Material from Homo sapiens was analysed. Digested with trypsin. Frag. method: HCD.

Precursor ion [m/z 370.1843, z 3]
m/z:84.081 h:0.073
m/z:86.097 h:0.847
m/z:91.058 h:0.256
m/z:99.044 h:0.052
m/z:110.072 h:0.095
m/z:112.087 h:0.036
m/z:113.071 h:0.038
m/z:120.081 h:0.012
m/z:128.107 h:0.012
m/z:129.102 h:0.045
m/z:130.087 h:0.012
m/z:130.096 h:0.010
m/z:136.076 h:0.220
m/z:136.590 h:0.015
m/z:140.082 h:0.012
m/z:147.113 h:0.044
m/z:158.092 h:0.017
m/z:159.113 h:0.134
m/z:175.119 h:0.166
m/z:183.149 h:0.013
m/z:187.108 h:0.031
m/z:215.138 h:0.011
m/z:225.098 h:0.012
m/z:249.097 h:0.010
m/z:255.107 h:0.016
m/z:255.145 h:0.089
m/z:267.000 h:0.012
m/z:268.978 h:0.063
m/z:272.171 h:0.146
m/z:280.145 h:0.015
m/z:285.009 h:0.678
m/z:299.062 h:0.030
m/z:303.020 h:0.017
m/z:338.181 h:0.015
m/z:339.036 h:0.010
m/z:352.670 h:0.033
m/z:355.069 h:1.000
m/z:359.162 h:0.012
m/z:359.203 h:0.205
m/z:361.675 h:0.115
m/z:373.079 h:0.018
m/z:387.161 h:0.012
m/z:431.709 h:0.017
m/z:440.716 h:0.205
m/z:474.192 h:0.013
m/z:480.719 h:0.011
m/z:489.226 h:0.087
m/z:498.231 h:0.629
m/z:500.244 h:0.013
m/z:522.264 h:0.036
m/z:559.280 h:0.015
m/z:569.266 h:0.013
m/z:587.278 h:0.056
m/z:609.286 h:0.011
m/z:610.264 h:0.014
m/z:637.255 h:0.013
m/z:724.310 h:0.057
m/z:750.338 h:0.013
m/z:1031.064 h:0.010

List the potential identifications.
IDRDSYSPR
Assignment confidence: 0.99

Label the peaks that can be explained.
imm L/I 86.097
y8++ 498.231
imm Y 136.076
y3 359.203
y7++ 440.716
y1 175.119
y2 272.171
y2-NH3 255.145
y8-H2O++ 489.226
b5 587.278
imm R-NH3 112.087
y4 522.264
y1-NH3 158.092
y7-H2O++ 431.709
a5 559.280
y2++ 136.590
DRDS internal 474.192
b4 500.244
b5-H2O 569.266
b6 750.338
DRD internal 387.161